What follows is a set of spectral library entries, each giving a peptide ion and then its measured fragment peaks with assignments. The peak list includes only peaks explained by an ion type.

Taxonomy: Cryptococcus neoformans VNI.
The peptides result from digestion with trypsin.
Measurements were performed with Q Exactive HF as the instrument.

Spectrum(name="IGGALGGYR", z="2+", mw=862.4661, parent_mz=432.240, peak_mz=np.array([86.097, 136.076, 143.118, 171.113, 175.119, 186.088, 228.135, 271.177, 299.172, 395.204, 452.226, 565.310, 693.370, 750.390]), y=np.array([100, 15, 5, 9, 3, 1, 5, 6, 5, 1, 11, 7, 6, 11]), annotation=["immonium L/I", "immonium Y", "a2", "b2", "y1", "int(GGA)", "b3", "a4", "b4", "y3", "y4", "y5", "y7", "y8"])
Chance of being right: 99%

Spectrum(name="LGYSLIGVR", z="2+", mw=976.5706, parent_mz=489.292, peak_mz=np.array([72.081, 86.097, 136.076, 143.118, 171.113, 173.128, 175.119, 201.123, 221.092, 223.107, 251.102, 274.187, 284.197, 331.208, 334.175, 403.198, 404.239, 421.208, 444.292, 506.296, 516.281, 534.292, 557.376, 644.408, 807.472, 864.492]), y=np.array([8, 100, 59, 8, 18, 3, 6, 4, 1, 3, 5, 2, 2, 20, 4, 4, 2, 4, 24, 2, 2, 2, 16, 25, 6, 6]), annotation=["immonium V", "immonium L/I", "immonium Y", "a2", "b2", "int(SL-CO)", "y1", "int(SL)", "int(GY)", "int(YS-CO)", "int(YS)", "y2", "int(LIG)", "y3", "b3", "b4-H2O", "y7^2", "b4", "y4", "a5", "b5-H2O", "b5", "y5", "y6", "y7", "y8"])
Chance of being right: 99%

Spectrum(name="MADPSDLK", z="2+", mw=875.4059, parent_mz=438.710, peak_mz=np.array([86.097, 104.053, 147.113, 175.090, 203.085, 260.198, 300.120, 318.113, 559.308, 674.337, 745.375]), y=np.array([13, 100, 8, 50, 33, 24, 9, 19, 41, 18, 19]), annotation=["immonium L/I", "immonium M", "y1", "a2", "b2", "y2", "int(DPS)", "b3", "y5", "y6", "y7"])
Chance of being right: 99%